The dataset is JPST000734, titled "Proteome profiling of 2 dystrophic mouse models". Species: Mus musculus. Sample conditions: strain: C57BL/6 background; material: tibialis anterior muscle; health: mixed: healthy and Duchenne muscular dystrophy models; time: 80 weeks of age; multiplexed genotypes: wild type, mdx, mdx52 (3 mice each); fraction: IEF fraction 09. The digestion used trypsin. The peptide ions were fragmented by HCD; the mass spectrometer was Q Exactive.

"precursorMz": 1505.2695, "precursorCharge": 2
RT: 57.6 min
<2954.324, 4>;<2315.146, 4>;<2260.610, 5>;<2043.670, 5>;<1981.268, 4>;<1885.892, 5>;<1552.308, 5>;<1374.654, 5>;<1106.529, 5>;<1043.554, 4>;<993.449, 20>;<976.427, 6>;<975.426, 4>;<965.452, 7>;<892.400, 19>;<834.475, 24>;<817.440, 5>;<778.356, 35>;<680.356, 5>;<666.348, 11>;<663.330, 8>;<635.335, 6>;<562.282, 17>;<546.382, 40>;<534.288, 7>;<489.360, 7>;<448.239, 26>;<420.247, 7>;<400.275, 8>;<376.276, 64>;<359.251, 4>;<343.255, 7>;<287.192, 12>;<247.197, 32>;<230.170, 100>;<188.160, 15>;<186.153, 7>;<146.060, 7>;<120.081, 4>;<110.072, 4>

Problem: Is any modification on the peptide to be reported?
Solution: Yes. On the peptide: a TMT 6/10/11-plex tag on the N-terminus, dioxidation on W1, carbamidomethylation on C18 and a TMT 6/10/11-plex tag on K22.

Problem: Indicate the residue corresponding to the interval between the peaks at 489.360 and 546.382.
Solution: The interval measures 57.022 and matches glycine (G), residue mass 57.021.

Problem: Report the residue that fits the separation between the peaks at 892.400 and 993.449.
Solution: The distance between the peaks is 101.049, which fits the residue mass of threonine (T), 101.048.

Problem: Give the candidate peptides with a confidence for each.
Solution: (+229.16)-W(+31.99)NTDNTLGTEIAIEDQIC(+57.02)QGLK(+229.16) [90%]

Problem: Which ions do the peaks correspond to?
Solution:
* 230.17 = cleaved tag
* 359.25 = y1-NH3
* 376.28 = y1
* 420.25 = a1
* 448.24 = b1
* 489.36 = y2
* 534.29 = a2
* 546.38 = y3
* 562.28 = b2
* 635.34 = a3
* 663.33 = b3
* 778.36 = b4
* 817.44 = y5-NH3
* 834.48 = y5
* 892.40 = b5
* 965.45 = a6
* 976.43 = b6-NH3
* 993.45 = b6
* 1106.53 = b7

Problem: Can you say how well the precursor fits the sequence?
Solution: Calculated m/z 1505.2656 implies an error of +2.6 ppm.

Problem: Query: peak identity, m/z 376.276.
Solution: The peak at m/z 376.276 is assigned to y1, which represents the last residue (K), charge 1+.